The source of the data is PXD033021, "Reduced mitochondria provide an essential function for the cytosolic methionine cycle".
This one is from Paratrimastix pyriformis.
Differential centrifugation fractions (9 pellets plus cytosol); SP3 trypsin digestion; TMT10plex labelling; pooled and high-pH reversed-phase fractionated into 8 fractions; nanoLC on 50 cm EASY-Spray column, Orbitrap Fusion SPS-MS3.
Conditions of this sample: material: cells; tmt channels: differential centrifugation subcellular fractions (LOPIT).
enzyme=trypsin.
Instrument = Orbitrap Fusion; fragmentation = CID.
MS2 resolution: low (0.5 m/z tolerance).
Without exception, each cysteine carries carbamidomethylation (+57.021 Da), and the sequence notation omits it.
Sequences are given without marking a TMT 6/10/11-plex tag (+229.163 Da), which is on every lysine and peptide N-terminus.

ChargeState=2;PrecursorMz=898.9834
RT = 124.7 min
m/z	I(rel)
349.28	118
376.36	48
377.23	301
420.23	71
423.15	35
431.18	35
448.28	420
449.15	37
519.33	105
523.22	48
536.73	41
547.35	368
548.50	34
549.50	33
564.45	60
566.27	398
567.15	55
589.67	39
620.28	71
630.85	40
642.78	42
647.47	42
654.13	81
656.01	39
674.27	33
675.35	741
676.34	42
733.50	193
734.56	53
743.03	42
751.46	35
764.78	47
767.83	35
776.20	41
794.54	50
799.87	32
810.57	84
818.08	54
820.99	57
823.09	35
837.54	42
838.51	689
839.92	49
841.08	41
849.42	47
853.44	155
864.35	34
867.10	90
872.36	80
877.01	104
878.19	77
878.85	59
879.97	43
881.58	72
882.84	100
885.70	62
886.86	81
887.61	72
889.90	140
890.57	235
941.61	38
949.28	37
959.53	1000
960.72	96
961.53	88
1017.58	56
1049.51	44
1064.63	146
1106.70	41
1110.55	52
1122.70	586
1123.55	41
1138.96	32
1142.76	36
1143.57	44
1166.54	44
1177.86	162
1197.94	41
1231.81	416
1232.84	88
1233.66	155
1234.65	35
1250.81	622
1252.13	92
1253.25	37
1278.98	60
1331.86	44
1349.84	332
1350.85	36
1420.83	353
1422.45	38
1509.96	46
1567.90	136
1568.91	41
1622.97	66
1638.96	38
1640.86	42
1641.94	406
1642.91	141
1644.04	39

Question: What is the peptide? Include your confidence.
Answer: FAVQYPELTACLR
Estimated confidence: 0.99
Competing matches: none

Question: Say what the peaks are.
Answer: 349.28 = a1; 377.23 = b1; 420.23 = a2; 448.28 = y3 or b2; 519.33 = y4 or a3; 547.35 = b3; 548.50 = b3 isotope; 620.28 = y5; 647.47 = a4; 675.35 = b4 or y11++; 733.50 = y6; 734.56 = y6 isotope; 810.57 = a5; 838.51 = b5; 889.90 = p-H2O++; 941.61 = y8-H2O; 959.53 = y8; 960.72 = y8 isotope; 1064.63 = b7; 1122.70 = y9; 1123.55 = y9 isotope; 1177.86 = b8; 1233.66 = y10-NH3; 1234.65 = y10-NH3 isotope; 1250.81 = y10; 1349.84 = y11 or b10; 1420.83 = y12; 1509.96 = b11; 1622.97 = b12

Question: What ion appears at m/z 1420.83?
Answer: The signal at m/z 1420.83 is annotated y12: the last 12 residues (AVQYPELTACLR), charge 1+.

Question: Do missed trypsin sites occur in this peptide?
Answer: Count: 0.

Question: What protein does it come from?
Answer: HECT E3 ubiquitin ligase (PAPYR_1323, A0ABQ8UTH5), residues 4312 to 4324.